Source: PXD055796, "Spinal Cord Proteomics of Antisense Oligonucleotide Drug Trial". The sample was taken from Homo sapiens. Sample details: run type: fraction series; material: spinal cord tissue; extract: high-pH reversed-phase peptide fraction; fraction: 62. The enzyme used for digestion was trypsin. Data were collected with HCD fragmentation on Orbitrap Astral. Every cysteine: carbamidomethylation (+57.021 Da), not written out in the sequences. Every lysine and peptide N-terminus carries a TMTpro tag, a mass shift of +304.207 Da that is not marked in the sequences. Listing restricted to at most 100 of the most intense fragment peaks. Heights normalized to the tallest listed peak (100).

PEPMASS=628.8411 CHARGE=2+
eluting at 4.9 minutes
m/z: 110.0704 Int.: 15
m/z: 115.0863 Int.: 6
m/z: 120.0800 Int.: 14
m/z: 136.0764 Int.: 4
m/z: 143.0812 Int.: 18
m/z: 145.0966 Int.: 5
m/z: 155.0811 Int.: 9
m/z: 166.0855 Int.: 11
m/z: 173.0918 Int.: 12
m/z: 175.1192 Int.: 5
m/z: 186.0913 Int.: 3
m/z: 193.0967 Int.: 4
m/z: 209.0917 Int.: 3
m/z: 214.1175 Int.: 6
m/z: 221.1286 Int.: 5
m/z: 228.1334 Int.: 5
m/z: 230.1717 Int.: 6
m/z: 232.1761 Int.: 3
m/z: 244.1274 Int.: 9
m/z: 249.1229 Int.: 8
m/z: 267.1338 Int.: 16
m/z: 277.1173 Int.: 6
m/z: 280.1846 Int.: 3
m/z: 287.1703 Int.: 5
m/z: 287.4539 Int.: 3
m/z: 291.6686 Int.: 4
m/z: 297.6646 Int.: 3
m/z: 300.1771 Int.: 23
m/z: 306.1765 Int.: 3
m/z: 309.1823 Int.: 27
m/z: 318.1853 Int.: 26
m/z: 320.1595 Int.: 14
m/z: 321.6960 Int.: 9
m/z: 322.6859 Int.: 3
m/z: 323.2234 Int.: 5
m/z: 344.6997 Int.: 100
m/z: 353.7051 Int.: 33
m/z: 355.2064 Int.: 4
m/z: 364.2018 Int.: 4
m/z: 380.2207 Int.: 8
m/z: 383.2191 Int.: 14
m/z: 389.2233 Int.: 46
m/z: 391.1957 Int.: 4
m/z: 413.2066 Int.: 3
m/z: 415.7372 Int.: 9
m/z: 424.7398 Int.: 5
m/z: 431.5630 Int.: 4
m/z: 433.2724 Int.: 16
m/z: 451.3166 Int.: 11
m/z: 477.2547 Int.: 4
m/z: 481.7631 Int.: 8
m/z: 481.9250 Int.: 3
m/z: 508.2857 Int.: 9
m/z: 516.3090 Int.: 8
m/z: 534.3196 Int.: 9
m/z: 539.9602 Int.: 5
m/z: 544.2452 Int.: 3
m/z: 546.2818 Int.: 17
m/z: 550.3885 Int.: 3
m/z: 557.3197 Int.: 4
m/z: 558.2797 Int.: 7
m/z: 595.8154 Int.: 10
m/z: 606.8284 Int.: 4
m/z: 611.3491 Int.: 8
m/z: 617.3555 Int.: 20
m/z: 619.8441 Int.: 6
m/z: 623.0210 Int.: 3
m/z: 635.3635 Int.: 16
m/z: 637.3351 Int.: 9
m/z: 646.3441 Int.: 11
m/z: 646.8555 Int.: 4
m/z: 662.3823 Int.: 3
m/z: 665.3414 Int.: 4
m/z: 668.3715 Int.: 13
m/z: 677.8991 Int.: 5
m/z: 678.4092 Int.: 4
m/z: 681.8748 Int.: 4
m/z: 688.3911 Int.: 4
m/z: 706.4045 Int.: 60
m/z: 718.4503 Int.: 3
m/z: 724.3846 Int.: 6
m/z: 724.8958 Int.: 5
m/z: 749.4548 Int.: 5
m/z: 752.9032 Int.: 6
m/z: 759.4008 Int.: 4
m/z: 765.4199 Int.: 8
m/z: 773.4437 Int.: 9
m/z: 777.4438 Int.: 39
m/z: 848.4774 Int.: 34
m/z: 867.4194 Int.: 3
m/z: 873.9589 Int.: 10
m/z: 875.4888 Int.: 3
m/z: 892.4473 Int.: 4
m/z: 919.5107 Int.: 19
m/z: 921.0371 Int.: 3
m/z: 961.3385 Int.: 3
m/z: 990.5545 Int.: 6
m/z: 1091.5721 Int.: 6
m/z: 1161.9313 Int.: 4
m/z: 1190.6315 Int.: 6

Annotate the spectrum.
166.09 [y_1 +F], 267.13 [y_2 +T], 433.27 [b_1 +Q], 534.32 [b_2 +T], 635.36 [b_3 +T], 706.40 [b_4 +A], 777.44 [b_5 +A], 848.48 [b_6 +A], 919.51 [b_7 +A], 990.55 [b_8 +A], 249.12 [y_2-H2O], 320.16 [y_3-H2O], 391.20 [y_4-H2O], 516.31 [b_2-H2O], 617.36 [b_3-H2O], 688.39 [b_4-H2O], 678.41 [a_4], 619.84 [precursor-H2O 2+], 214.12 [internal-AAA], 244.13 [internal-TAA], 120.08 [immonium F]

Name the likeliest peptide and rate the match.
QTTAAAAATF (prob. 0.99)

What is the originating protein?
Synapsin-1 (SYN1, P17600), residues 86 to 95.